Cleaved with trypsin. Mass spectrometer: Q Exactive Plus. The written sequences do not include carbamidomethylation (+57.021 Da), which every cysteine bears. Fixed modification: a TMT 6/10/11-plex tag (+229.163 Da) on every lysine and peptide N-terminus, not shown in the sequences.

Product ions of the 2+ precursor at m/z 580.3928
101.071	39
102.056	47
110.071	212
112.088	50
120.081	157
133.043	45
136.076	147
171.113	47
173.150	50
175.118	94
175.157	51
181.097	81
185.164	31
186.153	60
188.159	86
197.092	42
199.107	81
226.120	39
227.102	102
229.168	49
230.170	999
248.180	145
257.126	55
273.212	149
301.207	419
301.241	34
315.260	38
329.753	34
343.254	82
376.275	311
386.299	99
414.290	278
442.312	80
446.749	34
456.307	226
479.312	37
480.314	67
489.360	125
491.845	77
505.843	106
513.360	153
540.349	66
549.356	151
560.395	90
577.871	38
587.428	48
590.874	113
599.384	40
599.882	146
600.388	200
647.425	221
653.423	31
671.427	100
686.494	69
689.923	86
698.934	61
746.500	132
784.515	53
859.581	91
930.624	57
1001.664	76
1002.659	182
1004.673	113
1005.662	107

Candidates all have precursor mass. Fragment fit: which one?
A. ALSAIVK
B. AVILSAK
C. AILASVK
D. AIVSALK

Answer: D
The matched b and y ions number 6 for A, 6 for B, 6 for C and 12 for D.

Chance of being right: 99%
Interpreted peaks:
  230.170 cleaved tag
  301.207 b_1
  376.275 y_1
  414.290 b_2
  647.425 y_4
  600.388 b_4
  513.360 b_3
  273.212 a_1
  746.500 y_5
  489.360 y_2
  671.427 b_5
  386.299 a_2
  859.581 y_6
  560.395 y_3
  784.515 b_6
  653.423 b_5-18